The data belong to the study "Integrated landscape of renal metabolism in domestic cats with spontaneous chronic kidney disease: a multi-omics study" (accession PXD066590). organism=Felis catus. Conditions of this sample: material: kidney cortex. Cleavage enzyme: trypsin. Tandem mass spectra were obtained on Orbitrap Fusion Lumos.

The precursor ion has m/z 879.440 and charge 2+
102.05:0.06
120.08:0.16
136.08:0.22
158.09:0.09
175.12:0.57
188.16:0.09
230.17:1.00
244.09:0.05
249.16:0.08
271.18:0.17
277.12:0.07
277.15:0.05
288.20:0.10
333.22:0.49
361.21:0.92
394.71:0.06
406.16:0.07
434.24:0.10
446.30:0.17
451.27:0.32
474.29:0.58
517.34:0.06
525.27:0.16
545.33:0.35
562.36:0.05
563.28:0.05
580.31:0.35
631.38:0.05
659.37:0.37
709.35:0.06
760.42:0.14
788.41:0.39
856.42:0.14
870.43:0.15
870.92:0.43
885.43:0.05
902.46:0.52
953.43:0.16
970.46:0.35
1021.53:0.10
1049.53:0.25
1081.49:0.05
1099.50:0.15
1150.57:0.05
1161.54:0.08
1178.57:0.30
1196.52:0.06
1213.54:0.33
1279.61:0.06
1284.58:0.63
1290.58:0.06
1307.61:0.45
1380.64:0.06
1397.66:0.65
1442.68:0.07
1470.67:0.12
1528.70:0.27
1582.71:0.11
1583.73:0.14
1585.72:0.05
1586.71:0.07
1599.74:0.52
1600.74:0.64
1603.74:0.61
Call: [TMT6plex]-MLANENFEEYLR
Assignment confidence: 0.99
Calculated mass: 1756.8657 Da; Share of listed intensity explained: 82%; Bonds covered: 11 of 11; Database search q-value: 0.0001; Protein match: Cytosolic fatty-acid binding proteins domain-containing protein (RBP1, A0ABI7XRT8); Taxon: Felis catus; Order not shown by the fragments: none
Annotation:
102.05:0.06 <Imm-E>
120.08:0.16 <Imm-F>
136.08:0.22 <Imm-Y>
158.09:0.09 <y1-NH3>
175.12:0.57 <y1>
188.16:0.09 <unassigned>
230.17:1.00 <cleaved tag>
244.09:0.05 <internal NE>
249.16:0.08 <internal YL-CO>
271.18:0.17 <y2-NH3>
277.12:0.07 <internal FE>
277.15:0.05 <internal YL>
288.20:0.10 <y2>
333.22:0.49 <a1>
361.21:0.92 <b1>
394.71:0.06 <unassigned>
406.16:0.07 <internal FEE>
434.24:0.10 <y3-NH3>
446.30:0.17 <a2>
451.27:0.32 <y3>
474.29:0.58 <b2>
517.34:0.06 <a3>
525.27:0.16 <unassigned>
545.33:0.35 <b3>
562.36:0.05 <unassigned>
563.28:0.05 <y4-NH3>
580.31:0.35 <y4>
631.38:0.05 <a4>
659.37:0.37 <b4>
709.35:0.06 <y5>
760.42:0.14 <a5>
788.41:0.39 <b5>
856.42:0.14 <y6>
870.43:0.15 <prec-H2O++>
870.92:0.43 <prec-NH3++>
885.43:0.05 <b6-NH3>
902.46:0.52 <b6>
953.43:0.16 <y7-NH3>
970.46:0.35 <y7>
1021.53:0.10 <a7>
1049.53:0.25 <b7>
1081.49:0.05 <y8-H2O>
1099.50:0.15 <y8>
1150.57:0.05 <a8>
1161.54:0.08 <b8-NH3>
1178.57:0.30 <b8>
1196.52:0.06 <y9-NH3>
1213.54:0.33 <y9>
1279.61:0.06 <a9>
1284.58:0.63 <y10>
1290.58:0.06 <b9-NH3>
1307.61:0.45 <b9>
1380.64:0.06 <y11-NH3>
1397.66:0.65 <y11>
1442.68:0.07 <a10>
1470.67:0.12 <b10>
1528.70:0.27 <unassigned>
1582.71:0.11 <unassigned>
1583.73:0.14 <unassigned>
1585.72:0.05 <unassigned>
1586.71:0.07 <unassigned>
1599.74:0.52 <unassigned>
1600.74:0.64 <unassigned>
1603.74:0.61 <unassigned>